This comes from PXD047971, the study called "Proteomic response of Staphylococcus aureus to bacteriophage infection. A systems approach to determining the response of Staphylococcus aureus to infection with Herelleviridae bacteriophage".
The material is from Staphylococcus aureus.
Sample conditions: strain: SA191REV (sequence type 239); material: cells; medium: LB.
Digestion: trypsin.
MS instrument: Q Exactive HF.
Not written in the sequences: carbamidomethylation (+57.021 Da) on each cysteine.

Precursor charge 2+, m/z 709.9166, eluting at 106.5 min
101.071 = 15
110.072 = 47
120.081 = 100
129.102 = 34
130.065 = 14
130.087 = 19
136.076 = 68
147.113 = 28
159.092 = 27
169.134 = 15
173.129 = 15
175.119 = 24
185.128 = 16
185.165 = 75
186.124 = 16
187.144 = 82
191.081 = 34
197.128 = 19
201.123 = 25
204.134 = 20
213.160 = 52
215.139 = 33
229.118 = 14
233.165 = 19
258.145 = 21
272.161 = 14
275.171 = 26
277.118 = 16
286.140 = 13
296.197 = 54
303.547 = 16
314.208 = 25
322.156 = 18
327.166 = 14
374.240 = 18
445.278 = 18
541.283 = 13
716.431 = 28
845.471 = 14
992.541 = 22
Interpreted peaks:
- y1+ +K, 147.113
- y2+ +G, 204.134
- y3+ +A, 275.171
- y4+ +V, 374.240
- y5+ +A, 445.278
- y8+ +SAL, 716.431
- y9+ +E, 845.471
- y10+ +F, 992.541
- b2+ +VL, 213.160
- b3+ +T, 314.208
- y1-H2O+, 129.102
- y1-NH3+, 130.087
- y2-H2O+, 186.124
- y3-NH3+, 258.145
- b3-H2O+, 296.197
- a2+, 185.165
- internal AL, 185.128
- internal LT-CO, 187.144
- internal LT-H2O, 197.128
- internal LT, 215.139
- internal SAL, 272.161
- internal FE, 277.118
- immonium F, 120.081
Top candidate: VLTIFESALAVAGK
How sure: 99%
Runners-up: -
Mods: none
Chemical formula: C66H111N15O19
Calculated monoisotopic mass: 1417.8181 Da
Precursor mass error: +0.4 ppm
Intensity explained: 66%
Measured neutral mass: 1417.819 Da
Order not shown by the fragments: V1-L2, S7-L9